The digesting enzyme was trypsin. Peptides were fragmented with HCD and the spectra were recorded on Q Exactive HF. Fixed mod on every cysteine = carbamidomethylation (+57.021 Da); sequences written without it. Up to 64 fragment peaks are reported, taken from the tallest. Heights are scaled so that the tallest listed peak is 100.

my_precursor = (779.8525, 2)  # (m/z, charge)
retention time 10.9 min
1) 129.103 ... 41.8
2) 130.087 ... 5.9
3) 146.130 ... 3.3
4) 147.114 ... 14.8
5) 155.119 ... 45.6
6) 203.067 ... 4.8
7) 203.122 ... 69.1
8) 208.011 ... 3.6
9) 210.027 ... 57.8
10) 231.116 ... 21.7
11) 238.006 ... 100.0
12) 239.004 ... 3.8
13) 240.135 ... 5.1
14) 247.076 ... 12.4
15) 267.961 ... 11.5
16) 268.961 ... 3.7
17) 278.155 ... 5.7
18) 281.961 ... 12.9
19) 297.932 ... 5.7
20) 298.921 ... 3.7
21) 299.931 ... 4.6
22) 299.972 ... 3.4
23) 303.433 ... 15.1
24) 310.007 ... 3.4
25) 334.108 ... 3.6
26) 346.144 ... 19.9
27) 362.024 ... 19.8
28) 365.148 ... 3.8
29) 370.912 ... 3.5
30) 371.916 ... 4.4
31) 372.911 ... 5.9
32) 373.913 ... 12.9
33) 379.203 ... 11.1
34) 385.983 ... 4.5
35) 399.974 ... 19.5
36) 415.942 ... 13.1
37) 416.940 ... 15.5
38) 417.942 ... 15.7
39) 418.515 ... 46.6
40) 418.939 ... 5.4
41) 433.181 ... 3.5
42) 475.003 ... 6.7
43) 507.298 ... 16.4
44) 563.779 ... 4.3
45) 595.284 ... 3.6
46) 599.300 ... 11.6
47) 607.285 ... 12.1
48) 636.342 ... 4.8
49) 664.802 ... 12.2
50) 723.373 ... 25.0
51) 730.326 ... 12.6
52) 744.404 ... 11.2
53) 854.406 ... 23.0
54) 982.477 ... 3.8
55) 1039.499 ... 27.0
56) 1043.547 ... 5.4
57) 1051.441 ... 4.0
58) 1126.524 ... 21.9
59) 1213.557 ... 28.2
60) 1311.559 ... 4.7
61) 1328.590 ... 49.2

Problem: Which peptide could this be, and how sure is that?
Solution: VMDSSGQMSEKTMK
Probability correct: 99%

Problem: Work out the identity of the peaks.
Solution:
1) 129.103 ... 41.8 [y1-H2O]
2) 130.087 ... 5.9 [y1-NH3]
3) 146.130 ... 3.3 [?]
4) 147.114 ... 14.8 [y1]
5) 155.119 ... 45.6 [?]
6) 203.067 ... 4.8 [internal DS]
7) 203.122 ... 69.1 [a2]
8) 208.011 ... 3.6 [?]
9) 210.027 ... 57.8 [?]
10) 231.116 ... 21.7 [b2]
11) 238.006 ... 100.0 [?]
12) 239.004 ... 3.8 [?]
13) 240.135 ... 5.1 [?]
14) 247.076 ... 12.4 [internal MD]
15) 267.961 ... 11.5 [?]
16) 268.961 ... 3.7 [?]
17) 278.155 ... 5.7 [y2]
18) 281.961 ... 12.9 [?]
19) 297.932 ... 5.7 [?]
20) 298.921 ... 3.7 [?]
21) 299.931 ... 4.6 [?]
22) 299.972 ... 3.4 [?]
23) 303.433 ... 15.1 [?]
24) 310.007 ... 3.4 [?]
25) 334.108 ... 3.6 [internal MDS]
26) 346.144 ... 19.9 [b3]
27) 362.024 ... 19.8 [?]
28) 365.148 ... 3.8 [?]
29) 370.912 ... 3.5 [?]
30) 371.916 ... 4.4 [?]
31) 372.911 ... 5.9 [?]
32) 373.913 ... 12.9 [?]
33) 379.203 ... 11.1 [y3]
34) 385.983 ... 4.5 [?]
35) 399.974 ... 19.5 [?]
36) 415.942 ... 13.1 [?]
37) 416.940 ... 15.5 [?]
38) 417.942 ... 15.7 [?]
39) 418.515 ... 46.6 [?]
40) 418.939 ... 5.4 [?]
41) 433.181 ... 3.5 [b4]
42) 475.003 ... 6.7 [?]
43) 507.298 ... 16.4 [y4]
44) 563.779 ... 4.3 [?]
45) 595.284 ... 3.6 [?]
46) 599.300 ... 11.6 [?]
47) 607.285 ... 12.1 [y11²⁺]
48) 636.342 ... 4.8 [y5]
49) 664.802 ... 12.2 [y12²⁺]
50) 723.373 ... 25.0 [y6]
51) 730.326 ... 12.6 [y13²⁺]
52) 744.404 ... 11.2 [?]
53) 854.406 ... 23.0 [y7]
54) 982.477 ... 3.8 [y8]
55) 1039.499 ... 27.0 [y9]
56) 1043.547 ... 5.4 [?]
57) 1051.441 ... 4.0 [?]
58) 1126.524 ... 21.9 [y10]
59) 1213.557 ... 28.2 [y11]
60) 1311.559 ... 4.7 [y12-NH3]
61) 1328.590 ... 49.2 [y12]

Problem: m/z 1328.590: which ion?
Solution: Ion y12 is the peak at m/z 1328.590: the last 12 residues (DSSGQMSEKTMK), charge 1+.

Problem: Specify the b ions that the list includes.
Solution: b2, b3 and b4.